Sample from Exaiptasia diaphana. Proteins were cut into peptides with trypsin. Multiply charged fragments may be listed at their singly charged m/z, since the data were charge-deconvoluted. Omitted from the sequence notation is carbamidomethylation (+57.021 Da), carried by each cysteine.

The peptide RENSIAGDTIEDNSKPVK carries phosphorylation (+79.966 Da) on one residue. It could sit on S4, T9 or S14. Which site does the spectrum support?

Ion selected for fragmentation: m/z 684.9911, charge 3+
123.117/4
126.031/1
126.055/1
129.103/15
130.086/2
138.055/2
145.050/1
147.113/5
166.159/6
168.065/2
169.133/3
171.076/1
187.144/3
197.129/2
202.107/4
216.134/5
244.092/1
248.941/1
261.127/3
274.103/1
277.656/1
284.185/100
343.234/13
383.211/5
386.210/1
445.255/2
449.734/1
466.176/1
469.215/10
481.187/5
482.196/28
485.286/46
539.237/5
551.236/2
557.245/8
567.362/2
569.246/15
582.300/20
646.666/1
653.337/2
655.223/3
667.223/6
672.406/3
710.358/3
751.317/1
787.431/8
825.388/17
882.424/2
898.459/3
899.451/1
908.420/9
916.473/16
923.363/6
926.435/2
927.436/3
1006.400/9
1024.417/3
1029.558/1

The observation of b6 at 751.317 and b8 at 923.363 is consistent with S4 and inconsistent with T9. When tested against b10^2 at 569.246, y7 at 787.431 and y8 at 916.473, the placement at S4 holds and the placement at S14 does not. The modification lies on S4, hence RENS(+79.97)IAGDTIEDNSKPVK.

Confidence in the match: very strong
Ion assignments: {"y1-H2O": 129.103, "y1-NH3": 130.086, "y1": 147.113, "int. AGD": 244.092, "int. GDT": 274.103, "y3": 343.234, "y8-H2O^2": 449.734, "b4-H3PO4": 469.215, "b10^2": 569.246, "b5-H3PO4": 582.300, "b6-H3PO4": 653.337, "y6": 672.406, "b7-H3PO4": 710.358, "b6": 751.317, "y7": 787.431, "b8-H3PO4": 825.388, "y8-H2O": 898.459, "y8-NH3": 899.451, "y8": 916.473, "b8": 923.363, "b9-H3PO4": 926.435, "b9-H3PO4+i": 927.436, "b9-H2O": 1006.400, "b9": 1024.417, "y9": 1029.558}